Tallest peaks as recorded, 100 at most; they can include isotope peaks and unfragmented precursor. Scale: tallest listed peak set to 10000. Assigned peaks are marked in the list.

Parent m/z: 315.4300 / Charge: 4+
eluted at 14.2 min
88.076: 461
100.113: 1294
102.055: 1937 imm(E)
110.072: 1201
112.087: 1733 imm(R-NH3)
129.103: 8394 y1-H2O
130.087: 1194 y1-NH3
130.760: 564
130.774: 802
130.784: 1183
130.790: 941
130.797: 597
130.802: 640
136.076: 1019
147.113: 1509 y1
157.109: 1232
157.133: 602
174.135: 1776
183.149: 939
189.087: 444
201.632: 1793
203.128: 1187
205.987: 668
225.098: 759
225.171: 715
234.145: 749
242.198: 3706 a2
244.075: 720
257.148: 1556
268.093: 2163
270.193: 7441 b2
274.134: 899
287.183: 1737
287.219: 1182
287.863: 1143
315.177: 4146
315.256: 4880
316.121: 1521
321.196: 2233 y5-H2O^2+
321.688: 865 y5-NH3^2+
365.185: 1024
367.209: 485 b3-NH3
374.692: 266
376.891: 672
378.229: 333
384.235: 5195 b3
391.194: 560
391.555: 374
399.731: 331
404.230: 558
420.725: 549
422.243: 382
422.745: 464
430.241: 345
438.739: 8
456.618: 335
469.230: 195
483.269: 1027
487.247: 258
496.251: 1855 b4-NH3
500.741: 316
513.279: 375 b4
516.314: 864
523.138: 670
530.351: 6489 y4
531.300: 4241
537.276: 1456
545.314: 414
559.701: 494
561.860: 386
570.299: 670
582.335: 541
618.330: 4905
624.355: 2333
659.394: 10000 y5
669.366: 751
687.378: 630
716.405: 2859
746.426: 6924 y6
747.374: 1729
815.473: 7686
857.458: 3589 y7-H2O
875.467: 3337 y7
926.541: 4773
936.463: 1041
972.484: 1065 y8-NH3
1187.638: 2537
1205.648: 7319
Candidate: RLNESEARRK
Match probability: 99%
Chemical formula: C50H91N21O17
Explained intensity: 42%
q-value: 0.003
Protein match: Serine/threonine-protein kinase SIK2 (SIK2, Q9H0K1)
Species: Homo sapiens
Observed mass: 1257.691 Da
Order taken from the database: R1-L2, A7-R9

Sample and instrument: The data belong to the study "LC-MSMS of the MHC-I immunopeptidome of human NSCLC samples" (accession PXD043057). Origin (species): Homo sapiens. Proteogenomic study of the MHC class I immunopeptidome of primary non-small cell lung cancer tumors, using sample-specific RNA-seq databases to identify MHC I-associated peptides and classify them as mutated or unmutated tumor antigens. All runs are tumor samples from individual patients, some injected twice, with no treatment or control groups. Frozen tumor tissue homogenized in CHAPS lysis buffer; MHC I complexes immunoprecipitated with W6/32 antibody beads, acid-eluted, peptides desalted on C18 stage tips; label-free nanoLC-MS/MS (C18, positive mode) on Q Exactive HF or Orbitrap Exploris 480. The sample: material: lung tumor tissue; clinical group: non-small cell lung carcinoma; extract: MHC class I immunoprecipitation (W6/32), eluted peptides. Digestion: none; peptides measured without protease treatment.